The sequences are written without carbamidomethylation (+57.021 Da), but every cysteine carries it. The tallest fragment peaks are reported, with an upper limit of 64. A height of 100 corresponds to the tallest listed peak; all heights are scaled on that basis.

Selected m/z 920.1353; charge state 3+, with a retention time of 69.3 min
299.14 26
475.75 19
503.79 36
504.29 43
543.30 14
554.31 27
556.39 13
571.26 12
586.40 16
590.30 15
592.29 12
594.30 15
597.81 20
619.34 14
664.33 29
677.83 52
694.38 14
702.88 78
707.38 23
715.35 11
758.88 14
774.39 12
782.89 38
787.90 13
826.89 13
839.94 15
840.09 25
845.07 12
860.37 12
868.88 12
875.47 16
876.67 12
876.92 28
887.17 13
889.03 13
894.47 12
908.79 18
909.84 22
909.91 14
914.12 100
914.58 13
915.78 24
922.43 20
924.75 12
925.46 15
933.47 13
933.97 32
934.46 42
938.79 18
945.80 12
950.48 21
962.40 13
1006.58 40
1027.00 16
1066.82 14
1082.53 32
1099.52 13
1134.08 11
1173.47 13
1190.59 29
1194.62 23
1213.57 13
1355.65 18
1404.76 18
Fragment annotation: 586.40 is y6 | 1006.58 is y10 | 503.79 is y10²⁺ | 554.31 is y11²⁺ +T | 1404.76 is y14 +PAE | 702.88 is y14²⁺ | 782.89 is y15²⁺ +C | 933.47 is y18²⁺ +GMI | 1190.59 is y22²⁺ | 594.30 is b5 | 707.38 is b6 +L | 950.48 is b8 +WG | 475.75 is b8²⁺ | 1194.62 is b10 +MI | 597.81 is b10²⁺ | 677.83 is b11²⁺ +C | 876.92 is b15²⁺ | 925.46 is b16²⁺ +P | 694.38 is y14-NH3²⁺ | 774.39 is y15-NH3²⁺ | 875.47 is b7-H2O | 914.12 is precursor-H2O³⁺ | 504.29 is y10²⁺ iso1
ID: QLHNTLWGMICPAETPEGHAVGLVK
How sure: 0.90
Modified residues: only the fixed ones
Mass error: +4.0 ppm
Explained intensity: 50%
Bond coverage: 11 of 24
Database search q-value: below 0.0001
Precursor neutral mass: 2757.384 Da
Order taken from the database: Q1-H3, N4-T5, M9-I10, P12-E14, E17-H19, A20-K25

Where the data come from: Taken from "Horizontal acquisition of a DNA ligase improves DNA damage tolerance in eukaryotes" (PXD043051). The origin of the sample is Adineta vaga. Experimental condition: material: whole animal soluble protein extract. Proteolytic enzyme: trypsin. Mass spectrometer used: timsTOF Pro.